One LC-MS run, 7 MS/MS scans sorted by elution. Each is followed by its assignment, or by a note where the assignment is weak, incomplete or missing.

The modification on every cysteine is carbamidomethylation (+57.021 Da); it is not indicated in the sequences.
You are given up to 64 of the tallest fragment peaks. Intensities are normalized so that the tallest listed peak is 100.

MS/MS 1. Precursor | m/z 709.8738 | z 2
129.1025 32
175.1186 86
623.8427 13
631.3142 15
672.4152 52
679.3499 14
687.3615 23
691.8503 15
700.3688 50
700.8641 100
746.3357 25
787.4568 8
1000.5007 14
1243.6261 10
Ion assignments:
ion	m/z
y1 +R	175.1186
y5	672.4152
y6 +D	787.4568
y10 2+	623.8427
b6	631.3142
b7 +D	746.3357
b11	1243.6261
y8-NH3	1000.5007
parent-H2O 2+	700.3688
parent-NH3 2+	700.8641
Top candidate: GNTKTEDEVLRR selected as M+1
Certainty: probable, 85%
Runners-up: something else (outside chance, 15%)
Modified residues: none; Molecular formula: C57H100N20O22; Monoisotopic mass: 1416.7321 Da; Matched intensity: 82%

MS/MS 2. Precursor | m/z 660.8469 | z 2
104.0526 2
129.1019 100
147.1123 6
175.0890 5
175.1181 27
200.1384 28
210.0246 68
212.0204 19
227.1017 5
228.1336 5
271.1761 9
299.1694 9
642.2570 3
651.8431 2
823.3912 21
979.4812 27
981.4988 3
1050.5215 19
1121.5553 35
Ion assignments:
ion	m/z
y1 +R	175.1181
y7	823.3912
y9 +GV	979.4812
y10 +A	1050.5215
y11 +A	1121.5553
b2 +AK	200.1384
b3 +A	271.1761
parent-H2O 2+	651.8431
internal AGV	228.1336
internal AAGV	299.1694
Top candidate: AKAAGVSQ[Deamidated]VAFDR
Certainty: favoured, 80%
Runners-up: something else (outside chance, 20%)

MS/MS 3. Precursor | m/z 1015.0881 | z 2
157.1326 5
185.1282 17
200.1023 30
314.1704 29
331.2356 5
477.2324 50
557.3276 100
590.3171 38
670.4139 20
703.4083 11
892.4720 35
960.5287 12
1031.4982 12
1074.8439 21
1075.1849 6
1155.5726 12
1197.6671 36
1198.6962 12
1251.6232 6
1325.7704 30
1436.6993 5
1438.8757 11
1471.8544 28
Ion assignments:
ion	m/z
y3 +LAK	331.2356
y5 +PE	557.3276
y6 +L	670.4139
y11	1197.6671
y12 +K	1325.7704
y13 +L	1438.8757
b2 +AI	185.1282
b3 +E	314.1704
b4 +Y	477.2324
b5 +L	590.3171
b6 +L	703.4083
b8 +KE	960.5287
b13	1471.8544
a2	157.1326
internal QA	200.1023
Top candidate: AIEYLLKEQAAKLPELAK selected as M+1
Certainty: secure, 99%
Runners-up: n/a
Modified residues: none; Molecular formula: C94H158N22O27; Monoisotopic mass: 2027.1667 Da; Matched intensity: 80%

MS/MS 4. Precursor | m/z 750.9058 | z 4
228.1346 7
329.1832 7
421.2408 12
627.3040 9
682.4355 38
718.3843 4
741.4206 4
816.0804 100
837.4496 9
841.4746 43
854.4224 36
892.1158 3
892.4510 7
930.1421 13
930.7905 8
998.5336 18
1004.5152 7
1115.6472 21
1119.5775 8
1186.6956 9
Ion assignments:
ion	m/z
y7	841.4746
y7 2+	421.2408
b5	682.4355
b18 2+	998.5336
Top candidate: RLWLIPQGAKPSEGAYLDYPLDDLLR selected as M+1
Certainty: uncertain, 60%
Runners-up: something else (uncertain, 40%)

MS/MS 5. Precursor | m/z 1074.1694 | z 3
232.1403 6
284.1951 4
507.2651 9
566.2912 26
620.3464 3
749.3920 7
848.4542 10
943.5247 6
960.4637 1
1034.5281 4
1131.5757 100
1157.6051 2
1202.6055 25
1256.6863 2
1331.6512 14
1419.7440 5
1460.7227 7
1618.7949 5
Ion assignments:
ion	m/z
y2 +GR	232.1403
y4 +FQ	507.2651
y5 +L	620.3464
y6 +E	749.3920
y7 +V	848.4542
y9 +GE	1034.5281
y10 +P	1131.5757
y10 2+	566.2912
y11 +A	1202.6055
y12 +E	1331.6512
y13 +E	1460.7227
y15 +GT	1618.7949
b3 +AIV	284.1951
b10	960.4637
Top candidate: AIVAGASCVMMGSM[Oxidation]FAGTEEAPGEVELFQGR selected as M+2
Certainty: uncertain, 40%
Runners-up: AIVAGASCVMM[Oxidation]GSMFAGTEEAPGEVELFQGR selected as M+2 (outside chance, 35%); AIVAGASCVM[Oxidation]MGSMFAGTEEAPGEVELFQGR selected as M+2 (outside chance, 15%)
Same sequence; the site is what is uncertain.

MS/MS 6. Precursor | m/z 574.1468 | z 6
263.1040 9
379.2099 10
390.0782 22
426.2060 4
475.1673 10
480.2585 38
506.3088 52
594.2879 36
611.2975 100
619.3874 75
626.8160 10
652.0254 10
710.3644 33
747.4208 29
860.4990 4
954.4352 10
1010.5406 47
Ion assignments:
ion	m/z
y6	747.4208
y7 +I	860.4990
y17 3+	652.0254
b11 2+	594.2879
Top candidate: GKDPSPKDYQALLASIAGRPDFHLIQTVMLR selected as M+2
Certainty: uncertain, 60%
Runners-up: something else (uncertain, 40%)

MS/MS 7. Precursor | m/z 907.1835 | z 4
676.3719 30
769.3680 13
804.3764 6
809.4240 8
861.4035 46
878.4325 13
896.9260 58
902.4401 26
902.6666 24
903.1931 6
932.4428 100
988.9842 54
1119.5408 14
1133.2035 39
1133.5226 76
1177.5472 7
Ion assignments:
ion	m/z
y14 2+	804.3764
y15 2+ +N	861.4035
y16 2+ +A	896.9260
y17 2+ +A	932.4428
y18 2+ +L	988.9842
y31 3+	1133.2035
b8-NH3	769.3680
parent-H2O 4+	902.4401
parent-NH3 4+	902.6666
Top candidate: QVTDTGAIDKMLDEMLAANAEQVEQYRAADEAK selected as M+1
Certainty: uncertain, 55%
Runners-up: something else (uncertain, 45%)

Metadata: The sample was prepared from Pseudomonas putida KT2440. Experimental condition: strain: PaW85 (KT2440 isogenic); material: whole cells; genotype: rluA deletion; medium: M9 glucose + casamino acids; time: mid-log phase. The digestion used trypsin. MS instrument: LTQ Orbitrap XL.